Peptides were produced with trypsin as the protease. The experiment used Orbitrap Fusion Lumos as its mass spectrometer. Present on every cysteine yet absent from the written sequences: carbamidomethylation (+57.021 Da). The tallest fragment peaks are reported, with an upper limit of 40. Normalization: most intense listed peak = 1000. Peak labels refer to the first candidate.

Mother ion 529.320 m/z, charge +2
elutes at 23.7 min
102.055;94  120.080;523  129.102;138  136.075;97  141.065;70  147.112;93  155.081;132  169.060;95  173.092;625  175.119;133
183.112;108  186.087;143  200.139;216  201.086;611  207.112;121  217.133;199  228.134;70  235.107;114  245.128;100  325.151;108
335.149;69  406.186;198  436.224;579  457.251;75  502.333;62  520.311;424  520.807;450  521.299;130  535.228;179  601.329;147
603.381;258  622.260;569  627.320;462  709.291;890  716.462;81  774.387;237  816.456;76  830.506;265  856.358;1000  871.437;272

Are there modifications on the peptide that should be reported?
No, there is none to report.

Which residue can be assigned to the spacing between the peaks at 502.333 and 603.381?
A residue mass of 101.048, that of threonine (T), matches the observed gap of 101.048.

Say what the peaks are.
{"y1": 147.112, "y4": 502.333, "y5": 603.381, "y6": 716.462, "y7": 830.506, "b2": 228.134, "y1-H2O": 129.102, "b3-NH3": 325.151, "a2": 200.139, "parent-H2O^2+": 520.311, "parent-NH3^2+": 520.807}

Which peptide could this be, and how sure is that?
QVNITVQKK 99%

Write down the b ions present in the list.
b2.

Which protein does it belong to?
Very-long-chain (3R)-3-hydroxyacyl-CoA dehydratase 3 (HACD3, Q9P035), residues 77 to 85.

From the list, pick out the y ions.
y1, y4, y5, y6 and y7.

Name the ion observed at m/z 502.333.
m/z 502.333: y4, the last 4 residues (VQKK), charge 1+.